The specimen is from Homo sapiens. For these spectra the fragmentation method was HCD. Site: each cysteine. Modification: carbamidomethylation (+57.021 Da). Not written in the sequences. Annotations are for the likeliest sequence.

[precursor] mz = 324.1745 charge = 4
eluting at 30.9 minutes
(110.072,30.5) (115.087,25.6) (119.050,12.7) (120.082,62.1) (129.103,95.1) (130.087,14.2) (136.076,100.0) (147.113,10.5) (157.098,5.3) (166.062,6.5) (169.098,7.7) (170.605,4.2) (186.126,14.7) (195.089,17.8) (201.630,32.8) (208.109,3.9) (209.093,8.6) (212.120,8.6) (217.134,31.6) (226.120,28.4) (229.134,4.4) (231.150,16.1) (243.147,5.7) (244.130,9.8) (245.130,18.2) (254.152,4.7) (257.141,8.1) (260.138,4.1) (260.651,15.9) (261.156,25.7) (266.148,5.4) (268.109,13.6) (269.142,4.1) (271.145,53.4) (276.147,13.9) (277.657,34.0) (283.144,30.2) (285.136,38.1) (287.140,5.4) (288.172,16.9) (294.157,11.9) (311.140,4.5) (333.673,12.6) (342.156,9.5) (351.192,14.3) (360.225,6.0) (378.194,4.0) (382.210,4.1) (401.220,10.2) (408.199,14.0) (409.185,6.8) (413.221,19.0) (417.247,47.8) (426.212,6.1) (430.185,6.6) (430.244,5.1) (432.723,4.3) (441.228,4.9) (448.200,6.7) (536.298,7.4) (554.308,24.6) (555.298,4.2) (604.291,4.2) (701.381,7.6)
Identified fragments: y1 +K = 147.113; y2 +N = 261.156; y3 +V = 360.225; y4 +G = 417.247; y5 +H = 554.308; y5 2+ = 277.657; y6 +F = 701.381; y6 2+ = 351.192; y7 2+ +Y = 432.723; b2 +GK = 186.126; b4 +PF = 430.244; y1-H2O = 129.103; y1-NH3 = 130.087; y2-H2O = 243.147; y2-NH3 = 244.130; y5-NH3 2+ = 269.142; b2-NH3 = 169.098; b3-NH3 = 266.148; b4-NH3 = 413.221; int GV = 157.098; int HG = 195.089; int PF-CO = 217.134; int PF = 245.130; int FH-CO = 257.141; int FY-CO = 283.144; int FH = 285.136; int HGV = 294.157; int FY = 311.140; int FHG = 342.156; int HGVN = 408.199; int FHGV = 441.228; int YFH = 448.200; imm(H) = 110.072; imm(F) = 120.082; imm(Y) = 136.076
Candidates, best first:
1) GKPFYFHGVNK, confident
Modified residues: none
Molecular formula: C63H88N16O14
Monoisotopic mass: 1292.6666 Da
Backbone bonds with an ion: 8 of 10
Protein: Beta-glucuronidase (GUSB, P08236)
Protein positions: 340-350
Measured neutral mass: 1292.669 Da
Order taken from the database: G1-K2, P3-F4